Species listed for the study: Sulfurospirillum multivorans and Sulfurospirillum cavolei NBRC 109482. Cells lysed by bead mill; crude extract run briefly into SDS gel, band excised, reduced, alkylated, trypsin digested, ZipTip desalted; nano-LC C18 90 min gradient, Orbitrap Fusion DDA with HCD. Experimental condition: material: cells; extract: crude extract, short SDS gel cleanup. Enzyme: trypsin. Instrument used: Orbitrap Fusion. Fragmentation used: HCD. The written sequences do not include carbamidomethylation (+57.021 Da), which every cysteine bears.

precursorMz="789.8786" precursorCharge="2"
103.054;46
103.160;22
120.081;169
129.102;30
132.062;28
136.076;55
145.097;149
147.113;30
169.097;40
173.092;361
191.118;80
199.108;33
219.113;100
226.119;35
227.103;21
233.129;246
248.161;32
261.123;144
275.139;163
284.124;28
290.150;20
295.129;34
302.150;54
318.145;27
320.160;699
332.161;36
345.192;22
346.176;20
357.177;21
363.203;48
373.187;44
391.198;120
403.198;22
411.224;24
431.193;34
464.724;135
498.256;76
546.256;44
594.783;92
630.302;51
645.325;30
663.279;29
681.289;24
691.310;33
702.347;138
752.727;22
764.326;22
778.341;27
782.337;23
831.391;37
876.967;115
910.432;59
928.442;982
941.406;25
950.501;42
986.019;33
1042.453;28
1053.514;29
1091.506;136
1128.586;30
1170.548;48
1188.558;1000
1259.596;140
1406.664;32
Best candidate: TAFAPYPEGFSYTK, 0.99
Mods: none | Formula: C76H103N15O22 | Precursor mass error: +1.5 ppm | Bond coverage: 12 of 13 | Protein match: Acetylornithine aminotransferase (argD, A0AA86AKJ2) | Protein positions: 155-168 | Order not shown by the fragments: T1-A2
Marked peaks:
120.081  Imm-F
129.102  y1-H2O
136.076  Imm-Y
145.097  a2
147.113  y1
169.097  internal-AP
173.092  b2
191.118  internal-AF-CO
199.108  internal-PE-CO
219.113  internal-AF
227.103  internal-PE
233.129  internal-PY-CO
248.161  y2
261.123  internal-PY
284.124  internal-PEG
290.150  internal-AFA
302.150  b3-H2O
320.160  b3
332.161  internal-APY
363.203  a4
373.187  b4-H2O
391.198  b4
411.224  y3
431.193  internal-PEGF
464.724  y8++
498.256  y4
546.256  y9++
594.783  y10++
630.302  y11++
645.325  y5
681.289  internal-PEGFSY
691.310  internal-PYPEGF
702.347  y6
831.391  y7
910.432  y8-H2O
928.442  y8
1091.506  y9
1170.548  y10-H2O
1188.558  y10
1259.596  y11
1406.664  y12